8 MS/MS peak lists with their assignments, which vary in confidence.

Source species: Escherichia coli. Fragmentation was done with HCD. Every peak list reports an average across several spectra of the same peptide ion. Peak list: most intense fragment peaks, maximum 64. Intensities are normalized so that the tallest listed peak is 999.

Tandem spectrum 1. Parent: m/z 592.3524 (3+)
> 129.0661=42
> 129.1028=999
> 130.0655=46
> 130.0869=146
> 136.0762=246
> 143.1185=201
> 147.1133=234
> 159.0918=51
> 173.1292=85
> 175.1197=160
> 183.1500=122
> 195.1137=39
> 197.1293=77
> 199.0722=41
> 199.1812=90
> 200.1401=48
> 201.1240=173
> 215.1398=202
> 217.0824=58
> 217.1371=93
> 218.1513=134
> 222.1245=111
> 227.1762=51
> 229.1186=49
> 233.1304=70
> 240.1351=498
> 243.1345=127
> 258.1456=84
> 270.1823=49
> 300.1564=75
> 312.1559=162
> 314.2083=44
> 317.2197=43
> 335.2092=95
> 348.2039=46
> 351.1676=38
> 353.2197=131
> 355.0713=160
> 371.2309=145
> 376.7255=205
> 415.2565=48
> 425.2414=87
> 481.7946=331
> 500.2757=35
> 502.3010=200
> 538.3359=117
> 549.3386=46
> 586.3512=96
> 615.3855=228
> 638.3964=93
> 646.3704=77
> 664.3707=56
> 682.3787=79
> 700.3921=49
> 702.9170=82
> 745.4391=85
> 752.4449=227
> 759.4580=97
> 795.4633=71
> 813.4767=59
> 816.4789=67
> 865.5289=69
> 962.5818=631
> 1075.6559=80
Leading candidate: EKLESLLPLHLGQVAK
Posterior probability: 99%
Modified residues: none | Organism: Escherichia coli
Peak assignments: 129.1028 is y1-H2O, 130.0869 is y1-NH3, 147.1133 is y1, 199.0722 is internal ES-H2O, 199.1812 is internal LL-CO, 200.1401 is y2-H2O, 201.1240 is y2-NH3, 215.1398 is internal LE-CO, 217.0824 is internal ES, 218.1513 is y2, 227.1762 is internal LL, 240.1351 is b2-H2O, 243.1345 is internal LE, 258.1456 is b2, 314.2083 is internal SLL, 317.2197 is y3, 348.2039 is internal PLH, 353.2197 is b3-H2O, 371.2309 is b3, 376.7255 is y7++, 481.7946 is y9++, 500.2757 is b4, 502.3010 is y5, 538.3359 is y10++, 549.3386 is y15+++, 586.3512 is precursor-H2O+++, 615.3855 is y6, 638.3964 is y12++, 646.3704 is internal PLHLGQ, 682.3787 is b6-H2O, 700.3921 is b6, 702.9170 is y13++, 752.4449 is y7, 759.4580 is y14++, 795.4633 is b7-H2O, 813.4767 is b7, 865.5289 is y8, 962.5818 is y9

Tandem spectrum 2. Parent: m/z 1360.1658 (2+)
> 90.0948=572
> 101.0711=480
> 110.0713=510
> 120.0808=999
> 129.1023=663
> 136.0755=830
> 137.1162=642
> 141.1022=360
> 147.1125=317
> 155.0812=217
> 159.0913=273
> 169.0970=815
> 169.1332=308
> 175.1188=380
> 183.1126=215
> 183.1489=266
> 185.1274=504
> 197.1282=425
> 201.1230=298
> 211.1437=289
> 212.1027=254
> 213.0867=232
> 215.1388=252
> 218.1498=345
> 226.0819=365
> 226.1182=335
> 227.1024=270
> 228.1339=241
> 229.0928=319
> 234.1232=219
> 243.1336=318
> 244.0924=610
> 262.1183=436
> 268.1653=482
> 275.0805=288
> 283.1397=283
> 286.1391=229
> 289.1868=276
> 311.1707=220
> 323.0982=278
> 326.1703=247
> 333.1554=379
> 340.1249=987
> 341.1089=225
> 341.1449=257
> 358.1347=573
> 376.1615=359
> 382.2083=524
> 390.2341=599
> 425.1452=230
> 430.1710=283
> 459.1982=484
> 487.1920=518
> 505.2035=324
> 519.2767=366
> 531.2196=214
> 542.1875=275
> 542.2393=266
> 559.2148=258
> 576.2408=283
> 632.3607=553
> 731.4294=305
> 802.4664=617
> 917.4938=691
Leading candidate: ENNFALPAVNC[Carbamidomethyl]VGTDSIN[Deamidated]AVLETAAK
Posterior probability: 95%
Modified residues: carbamidomethylation on C11 and deamidation on N18 | Organism: Escherichia coli
Peak assignments: 120.0808 is imm F, 129.1023 is y1-H2O, 147.1125 is y1, 201.1230 is y2-NH3, 218.1498 is y2, 226.0819 is b2-H2O, 244.0924 is b2, 268.1653 is internal PAV, 286.1391 is internal N[Deamidated]AV, 289.1868 is y3, 333.1554 is internal NFA, 340.1249 is b3-H2O, 341.1089 is b3-NH3, 358.1347 is b3, 376.1615 is internal NNF, 382.2083 is internal PAVN, 390.2341 is y4, 487.1920 is b4-H2O, 505.2035 is b4, 519.2767 is y5, 542.2393 is internal PAVNC[Carbamidomethyl], 559.2148 is b5-NH3, 576.2408 is b5, 632.3607 is y6, 731.4294 is y7, 802.4664 is y8, 917.4938 is y9

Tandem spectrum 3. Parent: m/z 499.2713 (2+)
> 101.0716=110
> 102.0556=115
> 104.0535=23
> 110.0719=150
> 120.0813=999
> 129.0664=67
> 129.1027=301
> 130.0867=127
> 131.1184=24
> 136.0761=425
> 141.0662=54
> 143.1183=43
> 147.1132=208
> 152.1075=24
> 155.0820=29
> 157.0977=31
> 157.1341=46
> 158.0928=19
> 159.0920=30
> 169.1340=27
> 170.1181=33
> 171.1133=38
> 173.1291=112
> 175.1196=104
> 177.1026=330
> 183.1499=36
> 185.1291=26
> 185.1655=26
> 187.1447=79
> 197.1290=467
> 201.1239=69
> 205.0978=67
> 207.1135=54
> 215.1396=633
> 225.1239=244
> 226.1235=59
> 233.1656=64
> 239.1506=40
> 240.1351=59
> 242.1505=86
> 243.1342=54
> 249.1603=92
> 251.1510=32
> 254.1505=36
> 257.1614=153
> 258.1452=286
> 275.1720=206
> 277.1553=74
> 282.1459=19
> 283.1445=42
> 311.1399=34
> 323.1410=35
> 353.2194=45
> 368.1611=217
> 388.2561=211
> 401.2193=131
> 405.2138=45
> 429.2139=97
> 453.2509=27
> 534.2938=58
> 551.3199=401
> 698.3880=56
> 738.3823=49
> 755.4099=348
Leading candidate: ELGFYLQK
Posterior probability: 99%
Modified residues: none | Organism: Escherichia coli
Peak assignments: 101.0716 is imm Q, 102.0556 is a1, 120.0813 is imm F, 129.1027 is y1-H2O, 130.0867 is y1-NH3, 136.0761 is imm Y, 143.1183 is internal LG-CO, 147.1132 is y1, 171.1133 is internal LG, 177.1026 is internal GF-CO, 205.0978 is internal GF, 215.1396 is a2, 225.1239 is b2-H2O, 226.1235 is b2-H2O isotope, 242.1505 is internal LQ, 243.1342 is b2, 249.1603 is internal YL-CO, 257.1614 is y2-H2O, 258.1452 is y2-NH3, 275.1720 is y2, 277.1553 is internal YL, 282.1459 is b3-H2O, 283.1445 is internal FY-CO, 311.1399 is internal FY, 368.1611 is internal GFY, 388.2561 is y3, 405.2138 is internal YLQ, 429.2139 is b4-H2O, 534.2938 is y4-NH3, 551.3199 is y4, 698.3880 is y5, 738.3823 is y6-NH3, 755.4099 is y6

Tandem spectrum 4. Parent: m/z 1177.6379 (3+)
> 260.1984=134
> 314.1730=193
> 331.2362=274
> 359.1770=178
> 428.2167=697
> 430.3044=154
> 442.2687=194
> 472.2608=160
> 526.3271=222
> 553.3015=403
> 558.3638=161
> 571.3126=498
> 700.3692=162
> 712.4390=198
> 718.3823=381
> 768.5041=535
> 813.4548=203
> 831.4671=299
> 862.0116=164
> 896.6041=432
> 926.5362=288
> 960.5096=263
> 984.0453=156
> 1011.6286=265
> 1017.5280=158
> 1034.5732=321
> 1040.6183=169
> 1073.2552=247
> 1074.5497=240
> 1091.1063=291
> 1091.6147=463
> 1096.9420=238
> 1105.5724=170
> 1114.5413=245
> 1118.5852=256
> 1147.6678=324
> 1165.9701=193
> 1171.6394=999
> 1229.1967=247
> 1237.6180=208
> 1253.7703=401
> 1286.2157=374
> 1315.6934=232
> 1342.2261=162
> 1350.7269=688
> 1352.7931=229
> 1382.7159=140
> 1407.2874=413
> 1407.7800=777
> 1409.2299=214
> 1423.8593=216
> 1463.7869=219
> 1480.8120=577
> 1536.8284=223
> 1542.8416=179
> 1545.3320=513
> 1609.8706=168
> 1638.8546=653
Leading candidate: ELAKEFLENYLLTDEGLEAVNKDKPLGAVALK
Posterior probability: 99%
Modified residues: none | Organism: Escherichia coli
Peak assignments: 260.1984 is y2, 314.1730 is b3, 331.2362 is y3, 430.3044 is y4, 442.2687 is b4, 553.3015 is b5-H2O, 558.3638 is y6, 571.3126 is b5, 700.3692 is b6-H2O, 712.4390 is y14++, 718.3823 is b6, 768.5041 is y8, 813.4548 is b7-H2O, 831.4671 is b7, 862.0116 is y17++, 896.6041 is y9, 926.5362 is y18++, 960.5096 is b8, 984.0453 is y19++, 1011.6286 is y10, 1034.5732 is y20++, 1073.2552 is y29+++, 1074.5497 is b9, 1091.1063 is y21++, 1091.6147 is y21++ isotope, 1096.9420 is y30+++, 1147.6678 is y22++, 1171.6394 is precursor-H2O+++, 1229.1967 is y23++, 1237.6180 is b10, 1253.7703 is y12, 1286.2157 is y24++, 1342.2261 is y25-NH3++, 1407.2874 is y26++, 1407.7800 is y26++ isotope, 1423.8593 is y14, 1463.7869 is b12, 1480.8120 is y27++, 1536.8284 is y28-NH3++, 1545.3320 is y28++

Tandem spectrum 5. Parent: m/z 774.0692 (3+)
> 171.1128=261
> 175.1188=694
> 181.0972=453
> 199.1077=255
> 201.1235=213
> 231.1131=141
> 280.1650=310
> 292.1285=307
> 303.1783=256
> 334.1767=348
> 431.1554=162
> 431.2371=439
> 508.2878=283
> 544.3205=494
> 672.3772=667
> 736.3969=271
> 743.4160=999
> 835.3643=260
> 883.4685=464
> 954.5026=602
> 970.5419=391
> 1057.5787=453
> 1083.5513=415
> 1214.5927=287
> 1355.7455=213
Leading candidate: EFN[Deamidated]GYQIIPTVSGGLAQIQQR
Posterior probability: 90%
Modified residues: deamidation on N3 | Organism: Escherichia coli
Peak assignments: 171.1128 is internal GL, 175.1188 is y1, 181.0972 is internal PT-H2O, 199.1077 is internal PT, 201.1235 is internal TV, 292.1285 is internal YQ, 303.1783 is y2, 431.1554 is b4-H2O, 431.2371 is y3, 544.3205 is y4, 672.3772 is y5, 743.4160 is y6, 835.3643 is b7-H2O, 970.5419 is y9, 1057.5787 is y10

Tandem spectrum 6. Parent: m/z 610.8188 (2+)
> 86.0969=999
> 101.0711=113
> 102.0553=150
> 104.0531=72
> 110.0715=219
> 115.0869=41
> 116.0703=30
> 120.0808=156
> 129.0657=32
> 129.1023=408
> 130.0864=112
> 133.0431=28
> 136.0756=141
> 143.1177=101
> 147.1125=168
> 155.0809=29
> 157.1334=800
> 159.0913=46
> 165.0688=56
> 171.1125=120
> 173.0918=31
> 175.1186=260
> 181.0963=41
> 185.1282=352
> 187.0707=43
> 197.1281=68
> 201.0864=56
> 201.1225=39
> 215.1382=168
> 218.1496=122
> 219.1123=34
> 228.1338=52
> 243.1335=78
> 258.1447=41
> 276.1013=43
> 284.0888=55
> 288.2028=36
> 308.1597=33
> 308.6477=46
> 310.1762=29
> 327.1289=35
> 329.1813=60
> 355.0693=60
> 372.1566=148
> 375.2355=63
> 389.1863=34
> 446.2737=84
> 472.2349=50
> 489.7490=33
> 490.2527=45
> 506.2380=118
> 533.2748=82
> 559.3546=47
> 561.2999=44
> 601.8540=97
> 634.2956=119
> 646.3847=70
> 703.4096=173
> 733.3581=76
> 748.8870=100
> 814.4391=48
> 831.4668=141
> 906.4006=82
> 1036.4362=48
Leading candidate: ELM[Oxidation]QGSLASLR
Posterior probability: 99%
Modified residues: oxidation on M3 | Organism: Escherichia coli
Peak assignments: 86.0969 is imm L/I, 101.0711 is imm Q, 102.0553 is a1, 104.0531 is imm M, 175.1186 is y1, 215.1382 is a2, 243.1335 is b2, 258.1447 is internal GSL, 288.2028 is y2, 329.1813 is internal GSLA, 372.1566 is b3-H2O, 375.2355 is y3, 389.1863 is internal LM[Oxidation]Q, 446.2737 is y4, 559.3546 is y5, 646.3847 is y6, 703.4096 is y7, 814.4391 is y8-NH3, 831.4668 is y8

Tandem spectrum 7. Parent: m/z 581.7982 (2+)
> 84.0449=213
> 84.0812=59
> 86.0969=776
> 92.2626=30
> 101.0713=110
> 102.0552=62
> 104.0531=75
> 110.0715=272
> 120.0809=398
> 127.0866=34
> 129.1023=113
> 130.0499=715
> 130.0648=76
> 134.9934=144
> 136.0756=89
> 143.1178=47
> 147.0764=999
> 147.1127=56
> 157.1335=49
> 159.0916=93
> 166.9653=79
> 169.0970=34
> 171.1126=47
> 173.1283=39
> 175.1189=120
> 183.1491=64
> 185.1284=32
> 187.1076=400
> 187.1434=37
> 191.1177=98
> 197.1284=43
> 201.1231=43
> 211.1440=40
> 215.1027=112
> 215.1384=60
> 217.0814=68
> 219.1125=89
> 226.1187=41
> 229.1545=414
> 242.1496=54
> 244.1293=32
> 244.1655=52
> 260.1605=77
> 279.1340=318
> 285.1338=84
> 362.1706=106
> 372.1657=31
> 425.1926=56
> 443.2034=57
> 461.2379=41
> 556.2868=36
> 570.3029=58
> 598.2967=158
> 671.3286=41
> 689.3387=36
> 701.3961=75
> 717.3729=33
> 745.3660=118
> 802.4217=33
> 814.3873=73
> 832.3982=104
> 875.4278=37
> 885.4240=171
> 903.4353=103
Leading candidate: DVFVHFSAIQ
Posterior probability: 99%
Modified residues: none
Peak assignments: 84.0449 is imm Q-NH3, 86.0969 is imm L/I, 101.0713 is imm Q, 110.0715 is imm H, 120.0809 is imm F, 130.0499 is y1-NH3, 147.0764 is y1, 157.1335 is internal AI-CO, 185.1284 is internal AI, 187.1076 is a2, 215.1027 is b2, 242.1496 is y2-H2O, 260.1605 is y2, 285.1338 is internal HF, 362.1706 is b3, 372.1657 is internal HFS, 443.2034 is internal HFSA, 461.2379 is b4, 570.3029 is a5, 598.2967 is b5, 717.3729 is a6, 745.3660 is b6, 814.3873 is b7-H2O, 832.3982 is b7, 885.4240 is b8-H2O, 903.4353 is b8

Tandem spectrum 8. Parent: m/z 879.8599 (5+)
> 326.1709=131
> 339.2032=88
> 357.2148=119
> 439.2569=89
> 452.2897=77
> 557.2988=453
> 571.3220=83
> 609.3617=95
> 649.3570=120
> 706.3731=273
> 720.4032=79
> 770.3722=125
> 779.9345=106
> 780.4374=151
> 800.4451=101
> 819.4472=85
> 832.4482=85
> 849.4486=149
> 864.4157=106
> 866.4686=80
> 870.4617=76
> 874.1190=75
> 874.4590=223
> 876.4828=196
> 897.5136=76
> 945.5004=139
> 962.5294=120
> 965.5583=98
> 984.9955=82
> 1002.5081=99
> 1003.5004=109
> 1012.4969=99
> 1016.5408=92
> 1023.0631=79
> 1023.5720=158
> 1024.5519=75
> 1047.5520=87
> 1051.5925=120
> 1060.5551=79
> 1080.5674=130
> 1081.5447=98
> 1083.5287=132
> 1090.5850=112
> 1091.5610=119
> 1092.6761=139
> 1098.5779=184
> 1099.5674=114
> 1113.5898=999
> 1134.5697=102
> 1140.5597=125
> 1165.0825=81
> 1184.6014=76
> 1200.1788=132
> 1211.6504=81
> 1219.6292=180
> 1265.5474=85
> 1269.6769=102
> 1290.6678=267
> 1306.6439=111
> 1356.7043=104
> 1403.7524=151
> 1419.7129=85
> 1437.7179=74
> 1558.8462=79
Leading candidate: EMASQQGETM[Oxidation]SGPLHIGLIPTVGPYLLPHIIPMLHQTFPK
Posterior probability: 40%
Not ruled out: EM[Oxidation]ASQQGETMSGPLHIGLIPTVGPYLLPHIIPMLHQTFPK (prob. 20%)
Positional isomers that this scan does not fully resolve.
Peak assignments (first sequence): 779.9345 is y13++, 780.4374 is y13++ isotope, 800.4451 is y21+++, 870.4617 is y7, 876.4828 is precursor-NH3^5, 965.5583 is y16-H2O++, 1023.0631 is y17++, 1023.5720 is y17++ isotope, 1024.5519 is b29+++, 1051.5925 is y18++, 1080.5674 is y9-H2O, 1081.5447 is y9-NH3, 1098.5779 is y9, 1099.5674 is precursor++++, 1200.1788 is y21++, 1211.6504 is y10, 1558.8462 is y13